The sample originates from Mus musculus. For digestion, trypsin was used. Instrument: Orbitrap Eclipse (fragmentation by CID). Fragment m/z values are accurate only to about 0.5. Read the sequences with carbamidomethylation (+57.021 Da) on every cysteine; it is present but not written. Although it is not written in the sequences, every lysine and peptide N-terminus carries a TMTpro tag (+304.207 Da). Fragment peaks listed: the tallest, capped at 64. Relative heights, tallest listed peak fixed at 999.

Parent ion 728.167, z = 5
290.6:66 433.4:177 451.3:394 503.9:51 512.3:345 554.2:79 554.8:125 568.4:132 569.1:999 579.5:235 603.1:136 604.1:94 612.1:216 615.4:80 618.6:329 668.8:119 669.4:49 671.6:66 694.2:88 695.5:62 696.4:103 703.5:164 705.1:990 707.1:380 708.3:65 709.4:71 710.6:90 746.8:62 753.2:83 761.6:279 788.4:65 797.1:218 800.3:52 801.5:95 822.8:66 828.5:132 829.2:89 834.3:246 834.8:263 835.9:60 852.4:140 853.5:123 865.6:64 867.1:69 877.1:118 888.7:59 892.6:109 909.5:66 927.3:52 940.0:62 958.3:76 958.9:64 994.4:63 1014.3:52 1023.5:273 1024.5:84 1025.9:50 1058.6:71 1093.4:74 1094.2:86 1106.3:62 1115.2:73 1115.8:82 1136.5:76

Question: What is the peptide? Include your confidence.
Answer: {"FLDDNNIVTSSGDTTCALWDIETGQQK": "99%"}

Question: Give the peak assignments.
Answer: 451.3 is y1 +K, 579.5 is y2 +Q, 707.1 is y3 +Q, 865.6 is y5 +TG, 994.4 is y6 +E, 612.1 is y8++ +DI, 705.1 is y9++ +W, 761.6 is y10++ +L, 797.1 is y11++ +A, 877.1 is y12++ +C, 909.5 is b5, 1023.5 is b6 +N, 512.3 is b6++, 1136.5 is b7 +I, 569.1 is b7++, 618.6 is b8++ +V, 892.6 is b14++, 1058.6 is b17++ +TCA, 1115.2 is b18++ +L, 433.4 is y5++ or y1-H2O, 1024.5 is b6 iso1

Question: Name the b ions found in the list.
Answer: b5, b6, b7, b8, b14, b17 and b18.